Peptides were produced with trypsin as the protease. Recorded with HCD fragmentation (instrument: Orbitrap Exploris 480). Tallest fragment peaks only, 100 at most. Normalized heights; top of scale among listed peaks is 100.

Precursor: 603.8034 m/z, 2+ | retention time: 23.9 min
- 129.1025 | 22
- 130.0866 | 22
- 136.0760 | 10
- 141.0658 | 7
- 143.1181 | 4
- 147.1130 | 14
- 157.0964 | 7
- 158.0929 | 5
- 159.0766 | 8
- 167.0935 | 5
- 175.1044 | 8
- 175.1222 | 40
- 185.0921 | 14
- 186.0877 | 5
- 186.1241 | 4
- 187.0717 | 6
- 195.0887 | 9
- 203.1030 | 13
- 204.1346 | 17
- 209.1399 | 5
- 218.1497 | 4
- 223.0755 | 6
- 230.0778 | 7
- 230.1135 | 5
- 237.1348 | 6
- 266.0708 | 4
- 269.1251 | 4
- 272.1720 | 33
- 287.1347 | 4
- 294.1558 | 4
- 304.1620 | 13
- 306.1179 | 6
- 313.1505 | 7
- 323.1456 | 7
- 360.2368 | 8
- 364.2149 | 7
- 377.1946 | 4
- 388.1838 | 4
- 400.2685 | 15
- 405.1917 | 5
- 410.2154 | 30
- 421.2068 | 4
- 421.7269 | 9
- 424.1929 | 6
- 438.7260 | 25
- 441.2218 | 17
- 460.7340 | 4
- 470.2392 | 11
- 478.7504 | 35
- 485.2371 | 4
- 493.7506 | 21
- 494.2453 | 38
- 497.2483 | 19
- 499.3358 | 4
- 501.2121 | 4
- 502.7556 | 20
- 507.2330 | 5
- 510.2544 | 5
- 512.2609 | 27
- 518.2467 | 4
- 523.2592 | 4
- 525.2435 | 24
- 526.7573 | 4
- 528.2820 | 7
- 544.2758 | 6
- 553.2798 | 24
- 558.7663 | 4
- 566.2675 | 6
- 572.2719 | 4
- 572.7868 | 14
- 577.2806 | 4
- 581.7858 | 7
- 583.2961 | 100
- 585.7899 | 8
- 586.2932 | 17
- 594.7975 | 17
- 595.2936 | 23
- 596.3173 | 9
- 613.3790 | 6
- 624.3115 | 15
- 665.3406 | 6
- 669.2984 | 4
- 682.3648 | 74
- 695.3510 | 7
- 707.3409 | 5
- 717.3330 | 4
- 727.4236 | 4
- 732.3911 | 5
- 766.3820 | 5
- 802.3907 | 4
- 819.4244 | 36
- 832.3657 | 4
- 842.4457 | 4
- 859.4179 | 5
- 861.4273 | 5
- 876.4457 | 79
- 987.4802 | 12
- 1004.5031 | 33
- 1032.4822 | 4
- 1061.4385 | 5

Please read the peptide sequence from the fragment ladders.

With m/z 603.8034 and charge 2+, the precursor has a neutral mass of 1205.592 Da.

y series (read from the C-terminus; start 19.018, water plus a proton):
y1 175.1222: +156.1044 = R
y2 304.1620: +129.0398 = E
y3 441.2218: +137.0598 = H
y4 512.2609: +71.0391 = A
y5 583.2961: +71.0352 = A
y6 682.3648: +99.0687 = V
y7 819.4244: +137.0596 = H
y8 876.4457: +57.0213 = G
y9 1004.5031: +128.0574 = Q
Delta mass, final y ion to intact peptide (MH+): 202.10 = a gap consistent with A + M, or T + T

Start at 1.007 (a proton) and follow the b series from the N-terminus:
b2 203.1030: +202.0957 = a gap consistent with A + M, or T + T
b4 388.1838: +185.0808 = a gap consistent with A + N, or G + Q
b5 525.2435: +137.0597 = H
b6 624.3115: +99.0680 = V
b7 695.3510: +71.0395 = A
b8 766.3820: +71.0310 = A
b10 1032.4822: +266.1002 = a gap consistent with E + H
End of the b ladder to MH+ - H2O: 156.11 = R

So far the sequence reads [202.0957 Da]QGHVAAHER, with masses in place of the unread parts.

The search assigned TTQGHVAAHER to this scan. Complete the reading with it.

202.0957 Da is TT, whose residues add up to 202.095.
Whole peptide: calculated 1205.590 Da, measured 1205.592.

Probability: 0.99
Interpreted peaks: 158.0929 = y1-NH3; 167.0935 = internal GH-CO; 175.1222 = y1; 185.0921 = b2-H2O; 186.0877 = internal QG; 195.0887 = internal GH; 203.1030 = b2; 209.1399 = internal HV-CO; 230.1135 = internal TQ; 237.1348 = internal HV; 287.1347 = y2-NH3; 294.1558 = internal GHV; 304.1620 = y2; 313.1505 = b3-H2O; 323.1456 = internal QGH; 388.1838 = b4; 410.2154 = y7 2+; 424.1929 = y3-NH3; 438.7260 = y8 2+; 441.2218 = y3; 493.7506 = y9-H2O 2+; 494.2453 = y4-H2O; 497.2483 = a5; 502.7556 = y9 2+; 507.2330 = b5-H2O; 512.2609 = y4; 525.2435 = b5; 544.2758 = y10-H2O 2+; 553.2798 = y10 2+; 566.2675 = y5-NH3; 583.2961 = y5; 594.7975 = precursor-H2O 2+; 595.2936 = precursor-NH3 2+; 596.3173 = a6; 624.3115 = b6; 665.3406 = y6-NH3; 682.3648 = y6; 695.3510 = b7; 766.3820 = b8; 802.3907 = y7-NH3; 819.4244 = y7; 859.4179 = y8-NH3; 876.4457 = y8; 987.4802 = y9-NH3; 1004.5031 = y9; 1032.4822 = b10